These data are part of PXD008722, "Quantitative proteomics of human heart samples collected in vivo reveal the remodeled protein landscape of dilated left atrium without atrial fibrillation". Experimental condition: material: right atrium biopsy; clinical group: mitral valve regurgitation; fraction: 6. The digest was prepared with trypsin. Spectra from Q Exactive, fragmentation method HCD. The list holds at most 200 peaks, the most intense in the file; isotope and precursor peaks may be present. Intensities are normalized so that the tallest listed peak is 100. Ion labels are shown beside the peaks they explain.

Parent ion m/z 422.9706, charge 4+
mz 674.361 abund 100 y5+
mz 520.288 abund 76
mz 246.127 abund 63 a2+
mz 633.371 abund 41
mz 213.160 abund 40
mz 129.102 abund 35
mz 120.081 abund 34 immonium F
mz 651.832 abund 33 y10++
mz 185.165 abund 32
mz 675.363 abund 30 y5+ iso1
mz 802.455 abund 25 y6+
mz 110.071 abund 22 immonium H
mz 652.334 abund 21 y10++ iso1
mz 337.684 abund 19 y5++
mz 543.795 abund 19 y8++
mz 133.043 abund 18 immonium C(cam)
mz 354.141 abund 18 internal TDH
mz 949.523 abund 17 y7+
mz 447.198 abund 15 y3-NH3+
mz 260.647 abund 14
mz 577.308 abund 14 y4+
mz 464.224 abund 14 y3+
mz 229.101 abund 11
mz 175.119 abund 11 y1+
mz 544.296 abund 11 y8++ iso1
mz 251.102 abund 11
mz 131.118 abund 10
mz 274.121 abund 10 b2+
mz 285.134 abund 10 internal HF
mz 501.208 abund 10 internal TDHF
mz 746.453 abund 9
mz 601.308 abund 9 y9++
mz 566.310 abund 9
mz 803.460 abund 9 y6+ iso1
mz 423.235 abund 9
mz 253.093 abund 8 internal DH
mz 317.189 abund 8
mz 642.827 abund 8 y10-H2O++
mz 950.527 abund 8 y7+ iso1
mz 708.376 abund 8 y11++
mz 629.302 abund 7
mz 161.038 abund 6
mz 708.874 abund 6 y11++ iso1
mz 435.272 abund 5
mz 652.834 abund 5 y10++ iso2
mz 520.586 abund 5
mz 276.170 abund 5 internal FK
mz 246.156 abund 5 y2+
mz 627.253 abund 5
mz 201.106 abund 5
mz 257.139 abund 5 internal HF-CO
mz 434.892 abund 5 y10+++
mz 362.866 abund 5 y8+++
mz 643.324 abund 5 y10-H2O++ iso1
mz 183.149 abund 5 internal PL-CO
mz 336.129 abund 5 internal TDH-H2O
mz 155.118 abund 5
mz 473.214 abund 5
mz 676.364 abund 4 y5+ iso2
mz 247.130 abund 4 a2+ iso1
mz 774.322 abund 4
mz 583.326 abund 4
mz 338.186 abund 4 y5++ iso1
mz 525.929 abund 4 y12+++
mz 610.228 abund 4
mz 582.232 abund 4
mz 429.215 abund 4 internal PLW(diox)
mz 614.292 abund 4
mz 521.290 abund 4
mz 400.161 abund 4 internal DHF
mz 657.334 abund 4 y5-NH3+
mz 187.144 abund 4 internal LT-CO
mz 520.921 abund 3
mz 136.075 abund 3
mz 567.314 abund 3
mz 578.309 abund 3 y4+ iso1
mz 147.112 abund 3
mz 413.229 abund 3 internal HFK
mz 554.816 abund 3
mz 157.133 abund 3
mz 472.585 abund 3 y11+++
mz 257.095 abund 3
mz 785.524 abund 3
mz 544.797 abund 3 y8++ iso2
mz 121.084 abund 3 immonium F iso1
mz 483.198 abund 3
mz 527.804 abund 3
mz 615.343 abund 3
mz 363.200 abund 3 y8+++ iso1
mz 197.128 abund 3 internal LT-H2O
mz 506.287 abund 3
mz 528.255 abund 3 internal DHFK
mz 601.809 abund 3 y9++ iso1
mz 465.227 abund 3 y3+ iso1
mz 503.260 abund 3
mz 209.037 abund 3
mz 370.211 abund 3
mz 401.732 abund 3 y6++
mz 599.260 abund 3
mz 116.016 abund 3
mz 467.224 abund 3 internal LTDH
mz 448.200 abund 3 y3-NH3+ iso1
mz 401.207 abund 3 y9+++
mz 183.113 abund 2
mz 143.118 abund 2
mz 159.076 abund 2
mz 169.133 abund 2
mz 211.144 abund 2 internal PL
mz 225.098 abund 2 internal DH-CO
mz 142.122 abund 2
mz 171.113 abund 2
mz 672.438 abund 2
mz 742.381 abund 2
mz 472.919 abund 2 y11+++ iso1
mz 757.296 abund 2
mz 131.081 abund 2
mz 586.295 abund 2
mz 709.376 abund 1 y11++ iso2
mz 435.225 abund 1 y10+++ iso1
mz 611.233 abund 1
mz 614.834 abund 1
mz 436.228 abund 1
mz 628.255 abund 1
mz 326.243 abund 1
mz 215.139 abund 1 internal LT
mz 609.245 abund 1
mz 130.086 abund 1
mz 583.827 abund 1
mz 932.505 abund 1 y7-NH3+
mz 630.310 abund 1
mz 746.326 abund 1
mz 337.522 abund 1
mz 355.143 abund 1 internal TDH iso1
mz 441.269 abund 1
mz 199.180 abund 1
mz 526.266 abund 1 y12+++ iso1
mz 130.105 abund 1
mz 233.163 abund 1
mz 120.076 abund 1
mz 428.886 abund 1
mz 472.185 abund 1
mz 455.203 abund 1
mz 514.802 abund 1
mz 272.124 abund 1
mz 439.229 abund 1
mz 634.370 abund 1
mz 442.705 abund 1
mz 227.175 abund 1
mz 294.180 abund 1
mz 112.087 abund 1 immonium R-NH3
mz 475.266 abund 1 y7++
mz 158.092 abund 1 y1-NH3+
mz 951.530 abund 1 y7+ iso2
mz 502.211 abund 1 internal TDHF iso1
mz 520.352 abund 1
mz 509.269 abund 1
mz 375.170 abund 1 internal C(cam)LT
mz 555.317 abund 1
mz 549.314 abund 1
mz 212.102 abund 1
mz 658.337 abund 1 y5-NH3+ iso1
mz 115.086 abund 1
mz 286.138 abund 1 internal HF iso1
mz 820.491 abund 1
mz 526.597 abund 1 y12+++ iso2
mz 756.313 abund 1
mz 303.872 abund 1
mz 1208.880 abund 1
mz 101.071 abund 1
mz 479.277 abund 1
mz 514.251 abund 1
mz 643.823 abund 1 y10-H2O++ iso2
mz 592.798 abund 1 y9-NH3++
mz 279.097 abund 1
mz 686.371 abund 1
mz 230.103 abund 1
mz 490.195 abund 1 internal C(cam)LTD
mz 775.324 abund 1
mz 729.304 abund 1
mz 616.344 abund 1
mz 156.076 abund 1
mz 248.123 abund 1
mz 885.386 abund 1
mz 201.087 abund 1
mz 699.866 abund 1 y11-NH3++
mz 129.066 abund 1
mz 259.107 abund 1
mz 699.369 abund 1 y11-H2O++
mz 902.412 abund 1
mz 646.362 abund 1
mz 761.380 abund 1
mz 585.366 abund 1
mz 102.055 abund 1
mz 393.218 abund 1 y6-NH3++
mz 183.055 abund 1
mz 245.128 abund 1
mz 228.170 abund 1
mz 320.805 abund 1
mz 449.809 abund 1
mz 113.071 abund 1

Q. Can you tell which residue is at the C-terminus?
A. R, that is, arginine.

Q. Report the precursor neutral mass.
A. Take the m/z, subtract 1.00728, multiply what remains by 4, and you get 1687.853 Da.

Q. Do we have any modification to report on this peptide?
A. Yes. Modification list: carbamidomethylation on C2 and dioxidation on W11.

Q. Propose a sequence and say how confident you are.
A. IC(cam)LTDHFKPLW(diox)AR
Confidence: 0.90